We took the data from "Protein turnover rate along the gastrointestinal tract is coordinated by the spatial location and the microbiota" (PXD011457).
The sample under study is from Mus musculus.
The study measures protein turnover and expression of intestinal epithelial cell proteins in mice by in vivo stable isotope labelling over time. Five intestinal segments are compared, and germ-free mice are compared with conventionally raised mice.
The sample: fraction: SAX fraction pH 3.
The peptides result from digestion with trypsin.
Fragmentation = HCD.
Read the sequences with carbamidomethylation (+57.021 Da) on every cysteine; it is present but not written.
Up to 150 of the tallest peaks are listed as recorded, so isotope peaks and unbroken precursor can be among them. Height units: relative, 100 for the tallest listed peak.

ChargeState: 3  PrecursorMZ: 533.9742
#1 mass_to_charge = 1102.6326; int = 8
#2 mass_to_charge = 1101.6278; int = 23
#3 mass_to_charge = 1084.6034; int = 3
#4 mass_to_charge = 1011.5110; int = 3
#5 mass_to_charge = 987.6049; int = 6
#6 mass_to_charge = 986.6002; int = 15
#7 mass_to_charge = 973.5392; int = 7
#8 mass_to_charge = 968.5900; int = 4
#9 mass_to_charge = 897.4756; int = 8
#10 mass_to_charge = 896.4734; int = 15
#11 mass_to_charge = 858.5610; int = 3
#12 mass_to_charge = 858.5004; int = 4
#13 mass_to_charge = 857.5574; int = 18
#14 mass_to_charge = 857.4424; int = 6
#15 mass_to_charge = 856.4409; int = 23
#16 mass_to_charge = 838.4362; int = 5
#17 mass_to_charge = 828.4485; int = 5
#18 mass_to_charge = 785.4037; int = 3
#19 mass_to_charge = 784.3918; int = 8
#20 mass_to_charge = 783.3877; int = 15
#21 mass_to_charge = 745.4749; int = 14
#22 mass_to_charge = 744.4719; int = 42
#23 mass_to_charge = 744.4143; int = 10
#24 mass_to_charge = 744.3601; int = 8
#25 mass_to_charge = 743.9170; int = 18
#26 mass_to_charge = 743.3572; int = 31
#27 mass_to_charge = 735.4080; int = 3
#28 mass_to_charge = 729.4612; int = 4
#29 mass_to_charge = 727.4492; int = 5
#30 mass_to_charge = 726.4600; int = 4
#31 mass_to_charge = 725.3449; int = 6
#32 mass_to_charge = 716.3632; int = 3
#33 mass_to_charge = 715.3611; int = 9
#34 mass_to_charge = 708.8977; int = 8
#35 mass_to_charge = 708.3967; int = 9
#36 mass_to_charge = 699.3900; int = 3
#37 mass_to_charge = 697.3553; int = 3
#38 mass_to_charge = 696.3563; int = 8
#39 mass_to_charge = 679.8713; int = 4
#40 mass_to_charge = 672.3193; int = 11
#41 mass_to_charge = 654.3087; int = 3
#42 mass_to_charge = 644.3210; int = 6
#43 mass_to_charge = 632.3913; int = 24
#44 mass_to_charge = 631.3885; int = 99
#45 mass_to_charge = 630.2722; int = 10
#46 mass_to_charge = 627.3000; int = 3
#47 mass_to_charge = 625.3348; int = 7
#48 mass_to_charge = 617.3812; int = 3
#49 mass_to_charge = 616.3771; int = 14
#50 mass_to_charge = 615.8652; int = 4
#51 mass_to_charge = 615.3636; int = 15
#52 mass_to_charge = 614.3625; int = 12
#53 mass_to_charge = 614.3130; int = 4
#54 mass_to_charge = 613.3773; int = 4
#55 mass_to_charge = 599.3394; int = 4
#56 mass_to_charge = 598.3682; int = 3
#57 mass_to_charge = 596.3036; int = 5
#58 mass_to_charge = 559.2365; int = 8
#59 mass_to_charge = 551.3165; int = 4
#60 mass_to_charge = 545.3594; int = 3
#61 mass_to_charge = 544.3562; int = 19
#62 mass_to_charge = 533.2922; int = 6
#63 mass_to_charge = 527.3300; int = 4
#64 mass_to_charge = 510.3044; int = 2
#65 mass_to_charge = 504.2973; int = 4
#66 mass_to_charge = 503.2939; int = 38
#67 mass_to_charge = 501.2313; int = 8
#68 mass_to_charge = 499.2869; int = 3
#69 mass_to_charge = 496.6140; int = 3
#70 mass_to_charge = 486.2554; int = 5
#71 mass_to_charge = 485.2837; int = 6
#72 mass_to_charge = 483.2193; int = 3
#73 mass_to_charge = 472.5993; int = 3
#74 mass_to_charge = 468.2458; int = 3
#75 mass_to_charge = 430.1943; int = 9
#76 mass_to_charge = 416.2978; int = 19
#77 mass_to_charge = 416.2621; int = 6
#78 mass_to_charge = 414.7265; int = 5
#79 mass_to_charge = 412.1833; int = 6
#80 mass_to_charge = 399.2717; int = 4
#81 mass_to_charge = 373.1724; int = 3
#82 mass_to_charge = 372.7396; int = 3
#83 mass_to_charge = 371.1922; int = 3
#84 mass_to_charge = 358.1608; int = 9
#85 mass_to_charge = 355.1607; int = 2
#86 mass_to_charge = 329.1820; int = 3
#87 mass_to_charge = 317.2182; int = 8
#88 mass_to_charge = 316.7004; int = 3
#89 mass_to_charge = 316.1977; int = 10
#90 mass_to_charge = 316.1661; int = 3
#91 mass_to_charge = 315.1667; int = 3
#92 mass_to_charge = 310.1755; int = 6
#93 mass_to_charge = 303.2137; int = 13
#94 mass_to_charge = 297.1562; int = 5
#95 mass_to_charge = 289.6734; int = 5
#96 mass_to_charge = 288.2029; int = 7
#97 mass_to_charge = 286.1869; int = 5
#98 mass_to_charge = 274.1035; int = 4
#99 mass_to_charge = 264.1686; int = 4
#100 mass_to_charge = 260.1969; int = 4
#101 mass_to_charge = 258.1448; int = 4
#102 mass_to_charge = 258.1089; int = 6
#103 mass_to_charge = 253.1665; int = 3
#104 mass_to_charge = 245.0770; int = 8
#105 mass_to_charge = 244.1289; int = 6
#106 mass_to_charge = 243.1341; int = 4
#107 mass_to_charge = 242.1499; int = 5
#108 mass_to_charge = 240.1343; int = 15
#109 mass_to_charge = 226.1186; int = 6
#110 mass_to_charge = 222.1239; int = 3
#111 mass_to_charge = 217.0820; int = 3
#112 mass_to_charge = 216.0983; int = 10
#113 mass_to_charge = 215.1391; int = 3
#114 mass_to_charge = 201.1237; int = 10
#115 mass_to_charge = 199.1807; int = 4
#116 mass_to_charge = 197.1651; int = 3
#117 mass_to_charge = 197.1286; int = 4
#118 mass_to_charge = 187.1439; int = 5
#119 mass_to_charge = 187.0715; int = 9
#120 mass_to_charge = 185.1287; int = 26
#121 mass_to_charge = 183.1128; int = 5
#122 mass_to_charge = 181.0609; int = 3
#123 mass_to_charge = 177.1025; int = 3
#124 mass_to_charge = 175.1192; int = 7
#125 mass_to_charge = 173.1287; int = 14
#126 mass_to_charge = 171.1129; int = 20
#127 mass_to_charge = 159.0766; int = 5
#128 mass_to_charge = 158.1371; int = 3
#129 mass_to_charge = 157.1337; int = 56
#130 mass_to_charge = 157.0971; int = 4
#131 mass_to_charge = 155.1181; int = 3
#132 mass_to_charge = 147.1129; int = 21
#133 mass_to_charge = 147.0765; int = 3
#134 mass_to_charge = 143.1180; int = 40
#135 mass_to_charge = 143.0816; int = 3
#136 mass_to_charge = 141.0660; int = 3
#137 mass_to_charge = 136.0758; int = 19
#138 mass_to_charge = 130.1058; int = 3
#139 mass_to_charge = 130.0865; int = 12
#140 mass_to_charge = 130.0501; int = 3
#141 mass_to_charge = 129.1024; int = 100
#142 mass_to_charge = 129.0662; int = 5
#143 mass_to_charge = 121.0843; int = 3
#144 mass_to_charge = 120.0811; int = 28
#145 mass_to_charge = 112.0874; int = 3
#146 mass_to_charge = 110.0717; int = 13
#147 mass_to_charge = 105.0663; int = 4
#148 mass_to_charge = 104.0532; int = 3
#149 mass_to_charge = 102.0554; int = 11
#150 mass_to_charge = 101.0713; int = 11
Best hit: LAGEKDELLSQIRK - secure
Modifications: none; Formula: C69H122N20O23; Mass error: +1.0 ppm; Backbone bonds with an ion: 13 of 13; Species: Mus musculus; Observed mass: 1598.901 Da; Stretches of unproven order: none
Fragment ions:
- 101.0713: imm Q
- 102.0554: imm E
- 112.0874: imm R-NH3
- 129.0662: internal-AG
- 129.1024: y1-H2O
- 130.0865: y1-NH3
- 130.1058: y1-H2O isotope
- 147.1129: y1
- 157.1337: a2
- 158.1371: a2 isotope
- 159.0766: internal-GE-CO
- 173.1287: internal-LS-CO
- 183.1128: internal-LS-H2O
- 185.1287: b2
- 187.0715: internal-GE
- 201.1237: internal-LS
- 215.1391: internal-EL-CO
- 216.0983: internal-SQ
- 217.0820: internal-DE-CO
- 240.1343: internal-EK-H2O
- 242.1499: b3
- 243.1341: internal-EL
- 244.1289: internal-KD
- 245.0770: internal-DE
- 258.1089: internal-AGE
- 258.1448: internal-EK
- 264.1686: y4-NH3 2+
- 286.1869: y2-NH3
- 297.1562: internal-GEK-H2O
- 303.2137: y2
- 315.1667: internal-GEK
- 316.1977: y5 2+
- 316.7004: y5 2+ isotope
- 329.1820: internal-LSQ
- 355.1607: internal-EKD-H2O
- 358.1608: internal-DEL
- 371.1922: b4
- 372.7396: y6 2+
- 373.1724: internal-EKD
- 399.2717: y3-NH3
- 416.2978: y3
- 430.1943: internal-GEKD
- 472.5993: y12 3+
- 485.2837: internal-SQIR
- 486.2554: internal-KDEL
- 499.2869: b5
- 527.3300: y4-NH3
- 544.3562: y4
- 545.3594: y4 isotope
- 551.3165: y9 2+
- 596.3036: b6-H2O
- 613.3773: y5-H2O
- 614.3130: b6
- 614.3625: y5-NH3
- 615.3636: y10 2+
- 615.8652: y10 2+ isotope
- 631.3885: y5
- 632.3913: y5 isotope
- 699.3900: y12-H2O 2+
- 708.3967: y12 2+
- 708.8977: y12 2+ isotope
- 715.3611: a7
- 716.3632: a7 isotope
- 725.3449: b7-H2O
- 726.4600: y6-H2O
- 727.4492: y6-NH3
- 735.4080: y13-NH3 2+
- 743.3572: b7
- 743.9170: y13 2+
- 744.3601: b7 isotope
- 744.4143: y13 2+ isotope
- 744.4719: y6
- 745.4749: y6 isotope
- 828.4485: a8
- 838.4362: b8-H2O
- 856.4409: b8
- 857.4424: b8 isotope
- 857.5574: y7
- 858.5610: y7 isotope
- 968.5900: y8-H2O
- 986.6002: y8
- 987.6049: y8 isotope
- 1084.6034: y9-NH3
- 1101.6278: y9
- 1102.6326: y9 isotope